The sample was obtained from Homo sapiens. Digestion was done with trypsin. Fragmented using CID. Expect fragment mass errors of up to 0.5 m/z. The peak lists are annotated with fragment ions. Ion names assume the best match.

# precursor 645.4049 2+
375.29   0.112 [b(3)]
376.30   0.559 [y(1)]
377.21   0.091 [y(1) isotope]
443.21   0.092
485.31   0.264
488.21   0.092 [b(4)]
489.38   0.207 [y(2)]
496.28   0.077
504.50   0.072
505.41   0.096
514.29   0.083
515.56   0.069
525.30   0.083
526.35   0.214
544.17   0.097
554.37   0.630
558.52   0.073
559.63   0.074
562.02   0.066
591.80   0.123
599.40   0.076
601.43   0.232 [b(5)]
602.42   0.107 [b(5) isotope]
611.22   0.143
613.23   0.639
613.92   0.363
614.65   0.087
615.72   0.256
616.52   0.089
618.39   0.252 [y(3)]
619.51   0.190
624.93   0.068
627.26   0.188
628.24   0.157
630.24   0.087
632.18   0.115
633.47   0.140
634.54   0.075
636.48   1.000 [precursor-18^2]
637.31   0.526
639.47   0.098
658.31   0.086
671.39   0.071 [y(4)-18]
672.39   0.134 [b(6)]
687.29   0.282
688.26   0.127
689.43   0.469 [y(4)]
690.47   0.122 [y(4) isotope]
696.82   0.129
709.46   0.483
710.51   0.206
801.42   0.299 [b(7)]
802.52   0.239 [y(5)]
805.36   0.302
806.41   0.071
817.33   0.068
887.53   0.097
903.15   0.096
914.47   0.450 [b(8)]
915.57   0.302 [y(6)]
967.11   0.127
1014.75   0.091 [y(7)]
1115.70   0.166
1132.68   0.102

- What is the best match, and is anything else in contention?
  FQVLLAELK(tmt) (prob. 99%)

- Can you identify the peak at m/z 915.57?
  The signal at m/z 915.57 corresponds to y(6), namely the last 6 residues (LLAELK), charge 1+.